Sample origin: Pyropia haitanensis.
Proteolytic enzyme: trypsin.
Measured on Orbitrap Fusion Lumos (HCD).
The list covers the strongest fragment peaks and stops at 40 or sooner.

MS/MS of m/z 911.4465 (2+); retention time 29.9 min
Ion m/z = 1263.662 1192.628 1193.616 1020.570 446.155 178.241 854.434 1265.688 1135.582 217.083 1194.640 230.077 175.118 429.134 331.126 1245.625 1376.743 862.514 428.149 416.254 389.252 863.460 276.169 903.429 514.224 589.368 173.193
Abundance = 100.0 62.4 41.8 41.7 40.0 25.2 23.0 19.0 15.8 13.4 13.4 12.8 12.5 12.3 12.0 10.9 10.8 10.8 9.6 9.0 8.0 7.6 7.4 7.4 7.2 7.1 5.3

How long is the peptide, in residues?
Its length is 18 residues.

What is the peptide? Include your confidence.
DTNDIAGDGTTTATVLTR (confidence 0.99)

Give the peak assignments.
  175.118 y1+
  276.169 y2+
  389.252 y3+
  589.368 y5+
  862.514 y8+
  1020.570 y10+
  1135.582 y11+
  1192.628 y12+
  1263.662 y13+
  1376.743 y14+
  217.083 b2+
  331.126 b3+
  446.155 b4+
  428.149 b4-H2O+
  230.077 internal ND